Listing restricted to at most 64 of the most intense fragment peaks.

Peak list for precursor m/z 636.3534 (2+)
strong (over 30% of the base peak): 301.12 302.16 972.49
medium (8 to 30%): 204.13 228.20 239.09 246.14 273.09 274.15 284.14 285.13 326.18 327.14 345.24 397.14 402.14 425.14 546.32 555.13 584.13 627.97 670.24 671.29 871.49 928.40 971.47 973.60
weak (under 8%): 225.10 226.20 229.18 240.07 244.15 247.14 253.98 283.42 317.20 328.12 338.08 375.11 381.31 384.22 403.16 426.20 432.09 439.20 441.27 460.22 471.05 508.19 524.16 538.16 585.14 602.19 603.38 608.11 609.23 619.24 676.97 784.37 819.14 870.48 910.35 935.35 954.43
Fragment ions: 228.20 y2-H2O; 246.14 y2; 273.09 a2; 301.12 b2; 345.24 y3; 384.22 b3-H2O; 402.14 b3; 403.16 b3 M+1; 460.22 y4; 602.19 b5; 670.24 y6; 671.29 a6; 784.37 a7; 870.48 y8; 954.43 y9-NH3; 971.47 y9
Sequence: YHTSLPLDVVK
Est. probability: 0.99
Mods: none; Chemical formula: C59H94N14O17; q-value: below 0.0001; Measured neutral mass: 1270.692 Da

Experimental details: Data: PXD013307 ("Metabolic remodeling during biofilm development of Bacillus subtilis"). The sample originates from Bacillus subtilis subsp. subtilis NCIB 3610 = ATCC 6051 = DSM 10. Sample details: strain: NCIB 3610; material: pellicle biofilm cells; time: 28 h. Protein cleavage by trypsin. MS/MS fragmentation: HCD. MS2 resolution: low (0.5 m/z tolerance).